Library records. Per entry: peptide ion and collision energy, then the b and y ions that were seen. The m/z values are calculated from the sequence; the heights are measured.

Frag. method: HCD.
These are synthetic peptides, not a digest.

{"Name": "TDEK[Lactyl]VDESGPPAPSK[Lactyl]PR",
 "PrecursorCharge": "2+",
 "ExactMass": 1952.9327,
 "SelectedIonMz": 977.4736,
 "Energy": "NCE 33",
 "msms": [[175.12, 17, "y1"], [217.08, 12, "b2"], [272.17, 28, "y2"], [346.12, 8, "b3"], [461.26, 10, "y8^2+"], [472.29, 8, "y3"], [546.24, 36, "b4"], [645.31, 8, "b5"], [656.37, 78, "y5"], [727.41, 5, "y6"], [760.34, 5, "b6"], [824.46, 12, "y7"], [921.52, 70, "y8"], [978.54, 100, "y9"], [1065.57, 42, "y10"], [1194.61, 21, "y11"], [1309.64, 66, "y12"], [1408.71, 29, "y13"]]}

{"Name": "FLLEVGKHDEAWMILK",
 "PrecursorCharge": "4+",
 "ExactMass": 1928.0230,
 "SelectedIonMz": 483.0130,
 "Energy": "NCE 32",
 "msms": [[147.11, 100, "y1"], [260.20, 94, "y2"], [261.16, 76, "b2"], [373.28, 54, "y3"], [374.24, 13, "b3"], [390.20, 18, "b10^3+"], [476.26, 18, "y12^3+"], [504.32, 68, "y4"], [520.28, 10, "b9^2+"], [556.96, 17, "y14^3+"], [571.79, 28, "y9^2+"], [584.80, 12, "b10^2+"], [620.32, 11, "b11^2+"], [635.83, 7, "y10^2+"], [664.34, 34, "y11^2+"], [690.40, 21, "y5"], [713.36, 18, "b12^2+"], [713.88, 76, "y12^2+"], [761.44, 15, "y6"], [778.40, 57, "y13^2+"], [834.94, 15, "y14^2+"], [890.48, 9, "y7"], [1005.51, 9, "y8"], [1142.57, 23, "y9"]]}

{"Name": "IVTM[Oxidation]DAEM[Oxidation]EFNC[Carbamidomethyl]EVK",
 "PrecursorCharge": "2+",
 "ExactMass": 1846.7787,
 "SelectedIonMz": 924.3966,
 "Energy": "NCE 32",
 "msms": [[147.11, 47, "y1"], [213.16, 100, "b2"], [246.18, 51, "y2"], [314.21, 45, "b3"], [375.22, 22, "y3"], [461.24, 7, "b4"], [535.25, 79, "y4"], [576.27, 14, "b5"], [647.31, 7, "b6"], [649.30, 100, "y5"], [767.80, 8, "y12^2+"], [776.35, 6, "b7"], [796.37, 93, "y6"], [818.32, 19, "y13^2+"], [867.85, 3, "y14^2+"], [925.41, 79, "y7"], [1052.43, 7, "b9"], [1072.44, 73, "y8"], [1199.50, 2, "b10"], [1201.49, 77, "y9"], [1272.52, 57, "y10"], [1387.55, 81, "y11"], [1534.59, 11, "y12"], [1635.63, 19, "y13"]]}

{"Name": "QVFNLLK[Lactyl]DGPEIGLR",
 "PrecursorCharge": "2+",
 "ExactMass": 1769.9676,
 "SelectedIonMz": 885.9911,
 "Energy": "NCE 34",
 "msms": [[175.12, 20, "y1"], [228.13, 18, "b2"], [288.20, 3, "y2"], [345.22, 14, "y3"], [375.20, 16, "b3"], [458.31, 14, "y4"], [489.25, 4, "b4"], [587.35, 1, "y5"], [602.33, 2, "b5"], [684.40, 8, "y6"], [715.41, 2, "b6"], [741.43, 100, "y7"], [856.45, 38, "y8"], [1030.56, 1, "b8"], [1056.57, 49, "y9"], [1169.65, 43, "y10"], [1282.74, 17, "y11"], [1396.78, 17, "y12"], [1543.85, 21, "y13"], [1642.92, 2, "y14"]]}

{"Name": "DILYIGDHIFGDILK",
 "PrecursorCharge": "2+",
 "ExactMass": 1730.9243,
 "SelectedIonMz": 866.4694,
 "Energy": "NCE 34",
 "msms": [[147.11, 26, "y1"], [229.12, 100, "b2"], [260.20, 15, "y2"], [342.20, 76, "b3"], [373.28, 9, "y3"], [471.77, 3, "y8^2+"], [488.31, 2, "y4"], [505.27, 17, "b4"], [545.33, 10, "y5"], [557.80, 4, "y10^2+"], [614.34, 12, "y11^2+"], [618.35, 2, "b5"], [692.40, 32, "y6"], [695.87, 9, "y12^2+"], [752.41, 6, "y13^2+"], [805.48, 13, "y7"], [927.46, 10, "b8"], [942.54, 23, "y8"], [1040.54, 8, "b9"], [1057.57, 13, "y9"], [1114.59, 51, "y10"], [1187.61, 3, "b10"], [1227.67, 29, "y11"], [1244.63, 12, "b11"], [1359.66, 18, "b12"], [1390.74, 23, "y12"], [1472.74, 8, "b13"], [1503.82, 7, "y13"], [1585.83, 3, "b14"]]}

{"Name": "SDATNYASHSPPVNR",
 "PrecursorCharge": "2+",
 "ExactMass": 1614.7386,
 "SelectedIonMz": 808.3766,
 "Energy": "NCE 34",
 "msms": [[175.12, 35, "y1"], [203.07, 22, "b2"], [274.10, 16, "b3"], [289.16, 11, "y2"], [375.15, 8, "b4"], [403.72, 4, "y7^2+"], [485.28, 12, "y4"], [489.19, 9, "b5"], [564.28, 6, "y10^2+"], [582.34, 100, "y5"], [652.26, 8, "b6"], [669.37, 48, "y6"], [671.83, 3, "y12^2+"], [723.29, 4, "b7"], [806.43, 25, "y7"], [893.46, 45, "y8"], [964.50, 39, "y9"], [1034.42, 10, "b10"], [1127.56, 11, "y10"], [1241.60, 7, "y11"], [1342.65, 4, "y12"]]}

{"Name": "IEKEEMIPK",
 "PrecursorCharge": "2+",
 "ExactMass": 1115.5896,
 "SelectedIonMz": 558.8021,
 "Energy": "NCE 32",
 "msms": [[147.11, 31, "y1"], [243.13, 15, "b2"], [244.17, 100, "y2"], [357.25, 5, "y3"], [371.23, 5, "b3"], [437.74, 27, "y7^2+"], [488.29, 3, "y4"], [500.27, 4, "b4"], [502.26, 12, "y8^2+"], [617.33, 9, "y5"], [629.31, 4, "b5"], [746.38, 19, "y6"], [760.35, 17, "b6"], [873.44, 13, "b7"], [874.47, 31, "y7"], [970.49, 2, "b8"], [1003.51, 13, "y8"]]}

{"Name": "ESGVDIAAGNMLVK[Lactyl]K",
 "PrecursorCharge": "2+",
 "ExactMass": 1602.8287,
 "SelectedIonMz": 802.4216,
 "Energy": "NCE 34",
 "msms": [[147.11, 19, "y1"], [217.08, 8, "b2"], [274.10, 29, "b3"], [347.23, 81, "y2"], [373.17, 16, "b4"], [446.30, 39, "y3"], [488.20, 13, "b5"], [559.38, 19, "y4"], [601.28, 4, "b6"], [672.32, 3, "b7"], [690.42, 12, "y5"], [804.46, 9, "y6"], [861.49, 51, "y7"], [914.42, 2, "b10"], [932.52, 64, "y8"], [1003.56, 100, "y9"], [1116.64, 23, "y10"], [1231.67, 47, "y11"], [1330.74, 2, "y12"], [1387.76, 4, "y13"]]}

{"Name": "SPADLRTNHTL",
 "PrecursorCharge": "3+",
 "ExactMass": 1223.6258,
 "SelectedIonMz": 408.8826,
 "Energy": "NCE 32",
 "msms": [[132.10, 63, "y1"], [185.09, 55, "b2"], [233.15, 98, "y2"], [256.13, 10, "b3"], [370.21, 12, "y3"], [371.16, 18, "b4"], [371.20, 23, "y6^2+"], [427.75, 95, "y7^2+"], [496.75, 7, "b9^2+"], [520.78, 100, "y9^2+"], [547.27, 7, "b10^2+"], [569.30, 40, "y10^2+"], [640.34, 8, "b6"], [741.39, 12, "b7"], [854.48, 12, "y7"], [855.43, 22, "b8"], [969.51, 7, "y8"], [1040.55, 7, "y9"]]}

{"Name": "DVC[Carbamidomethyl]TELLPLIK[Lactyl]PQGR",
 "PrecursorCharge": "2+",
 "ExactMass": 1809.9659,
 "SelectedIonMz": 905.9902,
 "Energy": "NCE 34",
 "msms": [[175.12, 14, "y1"], [215.10, 5, "b2"], [232.14, 2, "y2"], [457.25, 17, "y4"], [490.80, 2, "y8^2+"], [657.37, 10, "y5"], [770.45, 4, "y6"], [883.54, 1, "y7"], [980.59, 100, "y8"], [1093.67, 18, "y9"], [1206.76, 11, "y10"], [1335.80, 4, "y11"], [1436.85, 4, "y12"]]}